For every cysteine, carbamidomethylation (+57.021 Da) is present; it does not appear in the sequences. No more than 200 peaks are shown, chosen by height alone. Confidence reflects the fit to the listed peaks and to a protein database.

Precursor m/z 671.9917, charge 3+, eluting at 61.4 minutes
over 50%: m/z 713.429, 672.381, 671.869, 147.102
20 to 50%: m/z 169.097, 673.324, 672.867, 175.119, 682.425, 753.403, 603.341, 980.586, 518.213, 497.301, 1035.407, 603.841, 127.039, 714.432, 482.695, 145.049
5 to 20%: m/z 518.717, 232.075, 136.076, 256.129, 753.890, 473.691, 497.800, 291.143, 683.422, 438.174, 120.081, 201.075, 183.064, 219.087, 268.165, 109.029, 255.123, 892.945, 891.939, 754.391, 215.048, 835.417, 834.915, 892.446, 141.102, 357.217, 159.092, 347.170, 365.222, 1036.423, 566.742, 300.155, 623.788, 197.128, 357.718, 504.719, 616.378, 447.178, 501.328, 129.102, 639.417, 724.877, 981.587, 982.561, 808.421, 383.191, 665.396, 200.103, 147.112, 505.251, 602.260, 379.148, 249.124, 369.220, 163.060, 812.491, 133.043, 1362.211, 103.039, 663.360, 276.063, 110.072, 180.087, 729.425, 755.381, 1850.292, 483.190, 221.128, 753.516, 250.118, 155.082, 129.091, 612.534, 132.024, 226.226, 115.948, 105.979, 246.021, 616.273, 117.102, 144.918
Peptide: ACNYGNEPDAGQVLRPPR, probability 90%
Modified residues: only the fixed ones; Calculated mass: 2012.9487 Da; Share of listed intensity explained: 18%; Backbone bonds with an ion: 8 of 17; Taxon: Chlamydomonas reinhardtii; Measured neutral mass: 2012.953 Da; Peptide ends: one end was not made by the enzyme; Order not shown by the fragments: A1-C2, N6-E7, P8-D9, A10-R15
Matched peaks:
133.043 → C(cam) immonium
136.076 → Y immonium
175.119 → y1
232.075 → b2
369.220 → y3
497.301 → y9++
497.800 → y9++ iso1
603.341 → y11++
603.841 → y11++ iso1
724.877 → y13++
753.403 → y14++
834.915 → y15++
835.417 → y15++ iso1
891.939 → y16++
892.446 → y16++ iso1
892.945 → y16++ iso2

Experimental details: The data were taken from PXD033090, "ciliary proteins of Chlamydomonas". The sample derives from Chlamydomonas reinhardtii. Sample conditions: strain: 21gr (CC-1690, mt+); genotype: wild type; material: cilia. Protease for the digest: trypsin. Peptides were fragmented with HCD and the spectra were recorded on Q Exactive HF.